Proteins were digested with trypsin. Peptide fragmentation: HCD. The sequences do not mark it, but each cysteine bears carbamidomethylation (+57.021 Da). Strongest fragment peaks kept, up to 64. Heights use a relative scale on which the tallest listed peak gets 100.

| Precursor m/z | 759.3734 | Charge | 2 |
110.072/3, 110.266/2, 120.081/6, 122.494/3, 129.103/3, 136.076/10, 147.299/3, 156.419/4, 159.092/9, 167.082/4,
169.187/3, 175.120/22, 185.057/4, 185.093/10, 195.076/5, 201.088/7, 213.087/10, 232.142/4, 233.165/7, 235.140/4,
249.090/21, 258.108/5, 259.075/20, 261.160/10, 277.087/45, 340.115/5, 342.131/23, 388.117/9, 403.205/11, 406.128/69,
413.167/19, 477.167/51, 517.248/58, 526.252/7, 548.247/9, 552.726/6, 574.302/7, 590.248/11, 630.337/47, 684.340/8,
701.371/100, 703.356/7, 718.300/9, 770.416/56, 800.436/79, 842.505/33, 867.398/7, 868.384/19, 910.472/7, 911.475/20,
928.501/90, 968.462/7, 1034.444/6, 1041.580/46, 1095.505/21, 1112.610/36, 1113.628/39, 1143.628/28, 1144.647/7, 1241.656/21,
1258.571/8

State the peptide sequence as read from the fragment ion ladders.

The precursor has m/z 759.3734 and charge 2+, which gives a neutral mass of 1516.732 Da.

y ladder, read from the C-terminal end, beginning with water plus a proton (19.018):
y1 175.120: +156.102 = R
y3 403.205: +228.085 = possibly M + P, or N + N
y4 517.248: +114.043 = N
y5 630.337: +113.089 = L/I
y6 701.371: +71.034 = A
y7 800.436: +99.065 = V
y8 928.501: +128.065 = Q
y9 1041.580: +113.079 = L/I
y10 1112.610: +71.030 = A
y11 1241.656: +129.046 = E
MH+ - last y ion: 276.08 = possibly E + M(+15.99)

In the b series, reading runs from the N-terminus and begins at a proton (1.007):
b2 277.087: +276.080 = possibly E + M(+15.99)
b3 406.128: +129.041 = E
b4 477.167: +71.039 = A
b5 590.248: +113.081 = L/I
b6 718.300: +128.052 = Q

Together the steps give [gap 276.080]EALQVALN[gap 228.085]R, with each open stretch written as its mass. L = Leu or Ile.

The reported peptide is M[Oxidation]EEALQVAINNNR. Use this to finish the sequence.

M[Oxidation]E accounts for the 276.080 gap (calc. 276.078).
NN accounts for the 228.085 gap (calc. 228.086).
The whole peptide comes to 1516.730 Da, against 1516.732 measured.

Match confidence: 0.99
Peak assignments:
| m/z | ion |
|---|---|
| 701.37 | y6 |
| 928.50 | y8 |
| 800.44 | y7 |
| 406.13 | b3 |
| 517.25 | y4 |
| 477.17 | b4 |
| 630.34 | y5 |
| 1041.58 | y9 |
| 277.09 | b2 |
| 1112.61 | y10 |
| 342.13 | b3-CH4SO |
| 175.12 | y1 |
| 1241.66 | y11 |
| 249.09 | a2 |
| 911.48 | y8-NH3 |
| 259.08 | b2-H2O |
| 413.17 | b4-CH4SO |
| 403.21 | y3 |
| 590.25 | b5 |
| 213.09 | b2-CH4SO |
| 718.30 | b6 |
| 388.12 | b3-H2O |
| 684.34 | y6-NH3 |
| 526.25 | b5-CH4SO |
| 201.09 | internal EA |